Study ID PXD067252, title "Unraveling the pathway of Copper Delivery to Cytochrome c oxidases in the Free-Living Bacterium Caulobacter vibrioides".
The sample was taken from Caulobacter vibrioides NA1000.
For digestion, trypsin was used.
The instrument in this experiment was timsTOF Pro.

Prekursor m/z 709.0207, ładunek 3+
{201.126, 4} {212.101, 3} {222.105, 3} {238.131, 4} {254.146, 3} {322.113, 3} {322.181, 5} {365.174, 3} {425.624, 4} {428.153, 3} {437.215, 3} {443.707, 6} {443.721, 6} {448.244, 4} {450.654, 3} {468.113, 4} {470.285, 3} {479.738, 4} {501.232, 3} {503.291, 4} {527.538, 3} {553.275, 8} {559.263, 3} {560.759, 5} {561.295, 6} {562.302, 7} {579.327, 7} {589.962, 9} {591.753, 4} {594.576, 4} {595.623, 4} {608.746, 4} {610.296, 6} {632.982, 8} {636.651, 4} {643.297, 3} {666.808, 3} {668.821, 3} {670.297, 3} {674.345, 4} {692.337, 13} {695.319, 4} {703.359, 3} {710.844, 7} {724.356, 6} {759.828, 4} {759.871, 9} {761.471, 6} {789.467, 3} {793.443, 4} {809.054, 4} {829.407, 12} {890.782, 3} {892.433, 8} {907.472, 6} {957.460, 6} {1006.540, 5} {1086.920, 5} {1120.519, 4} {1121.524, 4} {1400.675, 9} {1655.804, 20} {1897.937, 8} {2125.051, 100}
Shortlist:
1) DLIQHAIDVYAGHMSEVAR (prob. 99%)
Matched intensity: 52% | Cleavages seen: 12 of 18 | Protein match: DNA-binding transcriptional regulator NtrC (tacA, A0A0H3CC96) | Position in protein: 444-462 | Taxon: Caulobacter vibrioides | Order not shown by the fragments: D1-L2, I7-D8, S15-R19
Marked peaks: 201.126 = a2+, 437.215 = int HAID, 443.707 = y8++, 560.759 = y10++, 561.295 = y5+, 610.296 = y11++, 632.982 = y17+++, 692.337 = y6+, 703.359 = precursor-NH3+++, 724.356 = y13++, 759.871 = y14++, 829.407 = y7+, 892.433 = y16++, 957.460 = y9+, 1120.519 = y10+, 1121.524 = y10+ iso1, 1655.804 = y15+, 2125.051 = precursor+